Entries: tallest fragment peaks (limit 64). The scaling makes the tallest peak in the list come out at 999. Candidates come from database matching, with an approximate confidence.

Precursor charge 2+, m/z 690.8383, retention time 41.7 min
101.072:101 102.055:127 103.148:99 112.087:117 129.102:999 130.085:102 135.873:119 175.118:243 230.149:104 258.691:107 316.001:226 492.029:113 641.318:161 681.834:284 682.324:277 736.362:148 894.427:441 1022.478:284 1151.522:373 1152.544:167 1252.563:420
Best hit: KTEQGTSMELTR
How sure: probable
Alternatives: -
PTMs: none
Elemental formula: C55H97N17O22S
Matched intensity: 56%
Bonds covered: 6 of 11
Neutral mass: 1379.662 Da
Annotated peaks: 102.055 is imm. E; 112.087 is imm. R-17; 175.118 is y1; 230.149 is b2; 681.834 is prec-18^2+; 682.324 is prec-17^2+; 736.362 is y6; 894.427 is y8; 1022.478 is y9; 1151.522 is y10; 1252.563 is y11

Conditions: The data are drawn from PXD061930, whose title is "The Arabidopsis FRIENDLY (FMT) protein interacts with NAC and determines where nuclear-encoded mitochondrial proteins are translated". This one is from Arabidopsis thaliana. Digested with trypsin. Acquired on Q Exactive Plus.